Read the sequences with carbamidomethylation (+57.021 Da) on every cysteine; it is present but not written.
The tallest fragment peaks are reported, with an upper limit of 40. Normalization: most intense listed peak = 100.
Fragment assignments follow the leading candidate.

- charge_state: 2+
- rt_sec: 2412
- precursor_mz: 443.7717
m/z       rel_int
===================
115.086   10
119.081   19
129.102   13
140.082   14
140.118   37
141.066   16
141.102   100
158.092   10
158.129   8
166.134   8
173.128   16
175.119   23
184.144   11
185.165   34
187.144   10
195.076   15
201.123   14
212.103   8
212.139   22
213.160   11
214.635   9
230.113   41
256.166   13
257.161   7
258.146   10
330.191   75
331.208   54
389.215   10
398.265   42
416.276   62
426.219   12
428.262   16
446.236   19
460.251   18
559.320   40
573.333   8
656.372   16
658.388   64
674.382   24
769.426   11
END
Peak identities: y3 389.215 | y4 460.251 | y5 573.333 | y6 674.382 | b2 213.160 | y1-H2O 129.102 | y2-H2O 257.161 | y2-NH3 258.146 | y6-H2O 656.372 | a2 185.165
ID: VLTIANQK
Confidence: 0.90
Modifications: none
Molecular formula: C39H71N11O12
Monoisotopic mass: 885.5284 Da
Bond coverage: 4 of 7
Source protein: Probable chromosome partitioning protein ParA (parA, Q1LVD4)
Location: 86-93
Taxon: Mycobacterium tuberculosis
Residues whose order the peaks leave open: V1-L2, N6-K8

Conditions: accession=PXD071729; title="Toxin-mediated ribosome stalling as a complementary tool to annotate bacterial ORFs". This one is from Mycobacterium tuberculosis H37Rv. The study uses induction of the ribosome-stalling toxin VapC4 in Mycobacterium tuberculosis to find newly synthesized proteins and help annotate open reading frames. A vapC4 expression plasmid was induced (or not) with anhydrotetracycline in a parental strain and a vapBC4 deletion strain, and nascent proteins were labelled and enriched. The proteins underwent trypsin digestion. The instrument used was Orbitrap Eclipse.